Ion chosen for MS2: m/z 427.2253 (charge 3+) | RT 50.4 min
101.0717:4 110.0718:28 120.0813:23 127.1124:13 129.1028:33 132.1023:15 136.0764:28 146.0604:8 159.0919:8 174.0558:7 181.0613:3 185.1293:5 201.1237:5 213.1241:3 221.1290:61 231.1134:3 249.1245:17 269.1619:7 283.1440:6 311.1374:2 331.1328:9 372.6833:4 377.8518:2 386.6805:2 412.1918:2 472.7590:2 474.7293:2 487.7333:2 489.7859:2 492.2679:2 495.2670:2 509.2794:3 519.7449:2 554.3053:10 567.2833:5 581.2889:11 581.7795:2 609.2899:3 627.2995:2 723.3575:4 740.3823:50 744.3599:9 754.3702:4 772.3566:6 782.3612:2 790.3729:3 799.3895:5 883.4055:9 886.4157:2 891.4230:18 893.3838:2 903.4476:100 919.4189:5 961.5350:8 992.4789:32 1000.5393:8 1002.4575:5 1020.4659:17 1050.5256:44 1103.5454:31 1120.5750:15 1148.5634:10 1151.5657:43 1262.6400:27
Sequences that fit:
- KTFYWREHL, very strong, 99%
Mods: none | Monoisotopic mass: 1278.6509 Da | Mass error: +2.4 ppm | Explained intensity: 60% | Cleavages seen: 7 of 8 | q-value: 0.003 | From protein: Zinc finger protein 444 (ZNF444, Q8N0Y2) | Precursor neutral mass: 1278.654 Da | Residues the ladder does not order: R6-E7
Interpreted peaks: 132.1023 = y(1); 269.1619 = y(2); 554.3053 = y(4); 740.3823 = y(5); 903.4476 = y(6); 1050.5256 = y(7); 1151.5657 = y(8); 1148.5634 = b(8); 723.3575 = y(5)-NH3; 886.4157 = y(6)-NH3; 567.2833 = y(8)-H2O 2+; 213.1241 = b(2)-NH3; 1120.5750 = a(8); 221.1290 = int TF-CO; 231.1134 = int TF-H2O; 249.1245 = int TF; 283.1440 = int FY-CO; 311.1374 = int FY; 609.2899 = int WREH; 110.0718 = imm. H; 120.0813 = imm. F; 136.0764 = imm. Y; 159.0919 = imm. W

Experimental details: The biological material was derived from Homo sapiens. Conditions of this sample: extract: MHC class I immunoprecipitated peptides. Proteolytic digestion was not part of the sample preparation. MS/MS acquired on orbitrap.